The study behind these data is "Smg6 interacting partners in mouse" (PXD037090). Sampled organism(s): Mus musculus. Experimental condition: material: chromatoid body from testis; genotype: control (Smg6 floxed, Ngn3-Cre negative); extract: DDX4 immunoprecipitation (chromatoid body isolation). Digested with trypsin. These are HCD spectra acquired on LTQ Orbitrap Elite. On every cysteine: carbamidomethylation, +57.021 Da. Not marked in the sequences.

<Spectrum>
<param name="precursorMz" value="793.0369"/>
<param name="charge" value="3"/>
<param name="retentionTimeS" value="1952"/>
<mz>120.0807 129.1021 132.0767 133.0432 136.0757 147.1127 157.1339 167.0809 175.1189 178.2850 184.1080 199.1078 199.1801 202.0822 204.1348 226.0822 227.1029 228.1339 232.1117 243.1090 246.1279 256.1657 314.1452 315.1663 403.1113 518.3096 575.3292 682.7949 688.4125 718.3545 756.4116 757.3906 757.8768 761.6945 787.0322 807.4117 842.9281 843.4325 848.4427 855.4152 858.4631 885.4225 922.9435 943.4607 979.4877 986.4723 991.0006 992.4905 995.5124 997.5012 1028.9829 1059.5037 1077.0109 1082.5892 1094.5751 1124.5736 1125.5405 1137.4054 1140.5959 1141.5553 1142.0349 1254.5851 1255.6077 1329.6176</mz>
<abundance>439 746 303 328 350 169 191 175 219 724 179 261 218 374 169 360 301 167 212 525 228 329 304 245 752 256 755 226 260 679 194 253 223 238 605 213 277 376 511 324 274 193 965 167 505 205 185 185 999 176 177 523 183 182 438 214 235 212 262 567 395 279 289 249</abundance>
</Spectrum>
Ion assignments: 175.1189 = y1 +R; 518.3096 = y4 +PVF; 575.3292 = y5 +G; 688.4125 = y6 +I; 848.4427 = y7 +C; 995.5124 = y8 +F; 1094.5751 = y9 +V; 807.4117 = y13++; 842.9281 = y14++ +A; 922.9435 = y15++ +C; 979.4877 = y16++ +I; 1059.5037 = y17++ +C; 403.1113 = b3-NH3; 1137.4054 = b9-H2O; 682.7949 = b11-H2O++; 232.1117 = a2; 787.0322 = precursor-H2O+++; 120.0807 = immonium F; 133.0432 = immonium C(cam); 843.4325 = y14++ M+1
Leading candidate: QMCICADFEKVFCIGPVFR (confidence 99%)
Precursor mass error: +0.1 ppm | Explained intensity: 42% | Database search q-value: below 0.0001 | Protein: Aspartate--tRNA ligase, cytoplasmic (Dars1, Q922B2) | Taxon: Mus musculus | Residues whose order the peaks leave open: Q1-M2, D7-K10, P16-F18